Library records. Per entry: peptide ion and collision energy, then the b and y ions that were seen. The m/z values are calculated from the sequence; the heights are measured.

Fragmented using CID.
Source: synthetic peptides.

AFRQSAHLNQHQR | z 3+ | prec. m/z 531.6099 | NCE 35
175.1190:84 <y1>
220.6219:56 <y3++>
303.1775:197 <y2>
331.1745:28 <b6++>
341.6726:56 <y5++>
375.2139:42 <b3>
398.2146:408 <y6++>
399.7039:971 <b7++>
440.2365:324 <y3>
456.2459:492 <b8++>
466.7441:197 <y7++>
502.2627:98 <y8++>
503.2725:70 <b4>
513.2674:422 <b9++>
545.7787:42 <y9++>
568.2950:281 <y4>
577.2967:295 <b10++>
590.3045:56 <b5>
609.8080:42 <y10++>
645.8262:197 <b11++>
661.3416:492 <b6>
682.3380:999 <y5>
687.8585:56 <y11++>
709.8555:225 <b12++>
795.4220:436 <y6>
798.4006:366 <b7>
911.4846:56 <b8>
1153.5861:28 <b10>

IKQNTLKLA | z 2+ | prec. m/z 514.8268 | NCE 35
203.1390:60 <y2>
242.1863:70 <b2>
242.6475:20 <b4++>
331.2340:50 <y3>
370.2449:30 <b3>
413.7609:180 <b7++>
444.3181:70 <y4>
458.2847:180 <y8++>
470.3029:999 <b8++>
484.2878:70 <b4>
545.3657:20 <y5>
585.3355:40 <b5>
659.4086:60 <y6>
698.4196:100 <b6>
787.4672:170 <y7>
826.5145:190 <b7>
939.5986:20 <b8>

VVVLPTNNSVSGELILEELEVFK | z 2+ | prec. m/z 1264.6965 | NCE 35
411.2966:69 <b4>
522.2922:69 <y4>
635.3763:69 <y5>
764.4189:172 <y6>
893.4615:241 <y7>
924.5149:34 <b9>
1006.5455:655 <y8>
1023.5833:103 <b10>
1110.6154:69 <b11>
1119.6296:276 <y9>
1232.7136:207 <y10>
1296.6794:69 <b13>
1361.7562:69 <y11>
1409.7634:69 <b14>
1418.7777:448 <y12>
1505.8097:999 <y13>
1522.8475:172 <b15>
1604.8782:241 <y14>
1635.9316:69 <b16>
1691.9102:276 <y15>
1764.9742:69 <b17>
1805.9531:172 <y16>
1919.9961:69 <y17>

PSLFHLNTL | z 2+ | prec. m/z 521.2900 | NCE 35
185.0921:118 <b2>
233.1496:548 <y2>
298.1761:118 <b3>
299.1714:20 <y5++>
347.1925:118 <y3>
372.7056:39 <y6++>
405.2189:470 <b7++>
445.2445:157 <b4>
455.7427:999 <b8++>
460.2766:137 <y4>
472.7636:59 <y8++>
582.3035:392 <b5>
597.3355:313 <y5>
695.3875:548 <b6>
744.4039:157 <y6>
809.4304:392 <b7>
857.4880:313 <y7>
910.4781:137 <b8>
944.5200:235 <y8>

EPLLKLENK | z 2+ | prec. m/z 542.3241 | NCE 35
227.1026:20 <b2>
261.1557:470 <y2>
340.1867:10 <b3>
372.7343:40 <y6++>
390.1983:40 <y3>
412.2498:10 <b7++>
429.2764:250 <y7++>
453.2708:40 <b4>
469.2713:30 <b8++>
477.8028:999 <y8++>
503.2824:220 <y4>
581.3657:20 <b5>
631.3774:220 <y5>
694.4498:30 <b6>
744.4614:100 <y6>
823.4924:280 <b7>
857.5455:60 <y7>
937.5353:90 <b8>

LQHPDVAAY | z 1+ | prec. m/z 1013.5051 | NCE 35
379.2088:150 <b3>
423.2238:10 <y4>
591.2885:150 <b5>
635.3035:460 <y6>
690.3569:450 <b6>
761.3940:579 <b7>
772.3624:500 <y7>
832.4312:999 <b8>

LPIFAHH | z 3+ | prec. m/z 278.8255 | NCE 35
156.0768:20 <y1>
211.1441:40 <b2>
312.6663:90 <y5++>
324.2282:10 <b3>
340.2000:10 <b6++>
361.1927:999 <y6++>
364.1728:20 <y3>
511.2412:10 <y4>

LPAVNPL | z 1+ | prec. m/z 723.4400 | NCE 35
229.1547:80 <y2>
282.1812:50 <b3>
343.1976:150 <y3>
381.2496:100 <b4>
442.2660:30 <y4>
495.2926:999 <b5>
513.3031:10 <y5>
592.3453:50 <b6>
610.3559:100 <y6>

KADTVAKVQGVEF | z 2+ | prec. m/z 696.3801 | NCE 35
200.1394:12 <b2>
295.1288:71 <y2>
315.1663:143 <b3>
357.7109:24 <b7++>
407.2451:107 <b8++>
416.2140:59 <b4>
451.2187:59 <y4>
471.2744:107 <b9++>
488.7767:59 <y9++>
499.7851:24 <b10++>
515.2824:309 <b5>
539.3006:36 <y10++>
549.3193:285 <b11++>
579.2773:166 <y5>
586.3195:392 <b6>
596.8140:297 <y11++>
613.8406:999 <b12++>
632.3326:59 <y12++>
678.3457:559 <y6>
714.4145:202 <b7>
806.4407:274 <y7>
813.4828:321 <b8>
877.4778:642 <y8>
941.5414:404 <b9>
976.5462:178 <y9>
998.5629:71 <b10>
1077.5939:476 <y10>
1097.6313:476 <b11>
1192.6208:214 <y11>
1263.6580:262 <y12>

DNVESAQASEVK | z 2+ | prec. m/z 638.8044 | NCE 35
230.0771:216 <b2>
246.1812:54 <y2>
329.1456:162 <b3>
375.2238:243 <y3>
458.1881:270 <b4>
462.2558:351 <y4>
524.2695:135 <y10++>
533.2930:297 <y5>
545.2202:216 <b5>
581.2910:135 <y11++>
616.2573:621 <b6>
661.3515:270 <y6>
732.3887:243 <y7>
744.3159:108 <b7>
815.3530:243 <b8>
819.4207:783 <y8>
902.3850:216 <b9>
948.4633:999 <y9>
1031.4276:81 <b10>
1047.5317:270 <y10>
1130.4960:189 <b11>